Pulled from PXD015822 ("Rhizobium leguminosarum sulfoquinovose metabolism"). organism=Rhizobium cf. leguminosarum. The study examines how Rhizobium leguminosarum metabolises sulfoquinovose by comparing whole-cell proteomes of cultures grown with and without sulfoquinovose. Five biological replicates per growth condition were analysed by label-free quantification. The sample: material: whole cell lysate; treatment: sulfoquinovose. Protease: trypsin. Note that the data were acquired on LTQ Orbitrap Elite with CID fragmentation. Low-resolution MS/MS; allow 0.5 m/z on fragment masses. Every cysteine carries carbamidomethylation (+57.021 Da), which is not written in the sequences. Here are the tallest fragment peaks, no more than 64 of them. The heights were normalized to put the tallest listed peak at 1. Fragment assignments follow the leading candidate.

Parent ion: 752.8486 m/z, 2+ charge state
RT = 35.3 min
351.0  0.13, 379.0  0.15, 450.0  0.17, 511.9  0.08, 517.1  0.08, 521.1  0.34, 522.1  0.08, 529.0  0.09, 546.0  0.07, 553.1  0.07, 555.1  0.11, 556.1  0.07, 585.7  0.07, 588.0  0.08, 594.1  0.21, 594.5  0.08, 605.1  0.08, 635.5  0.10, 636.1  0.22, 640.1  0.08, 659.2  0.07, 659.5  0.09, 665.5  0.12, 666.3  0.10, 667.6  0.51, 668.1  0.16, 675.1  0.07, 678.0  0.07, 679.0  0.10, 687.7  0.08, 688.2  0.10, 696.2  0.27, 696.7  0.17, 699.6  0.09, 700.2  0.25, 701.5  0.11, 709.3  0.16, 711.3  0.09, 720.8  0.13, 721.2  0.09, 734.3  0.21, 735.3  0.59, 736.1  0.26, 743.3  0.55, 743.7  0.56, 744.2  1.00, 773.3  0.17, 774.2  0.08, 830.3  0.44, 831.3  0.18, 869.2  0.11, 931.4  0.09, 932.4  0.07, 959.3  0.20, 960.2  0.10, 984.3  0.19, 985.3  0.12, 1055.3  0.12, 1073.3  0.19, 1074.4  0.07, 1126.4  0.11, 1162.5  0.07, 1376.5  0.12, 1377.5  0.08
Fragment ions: y3 +FGR = 379.0; y4 +A = 450.0; y5 +A = 521.1; y6 +D = 636.1; y7 +H = 773.3; y8 +G = 830.3; y9 +E = 959.3; y10 +N = 1073.3; y11^2+ +N = 594.1; y12^2+ +F = 667.6; y13^2+ +G = 696.2; b5 = 546.0; b6 +E = 675.1; b8 +GH = 869.2; b9 +D = 984.3; b10 +A = 1055.3; b11 +A = 1126.4; precursor-H2O^2+ = 743.7; y5 iso1 = 522.1; y7 iso1 = 774.2; y8 iso1 = 831.3; y9 iso1 = 960.2; b9 iso1 = 985.3; y10 iso1 = 1074.4
Best match: LGFNNEGHDAAFGR, 99%
Modifications: none | Formula: C65H93N21O21 | Calculated mass: 1503.6855 Da | Precursor mass error: -1.9 ppm | Matched intensity: 43% | Bond coverage: 11 of 13 | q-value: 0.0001 | Precursor neutral mass: 1503.683 Da | Order not fixed by the main ion series: F12-R14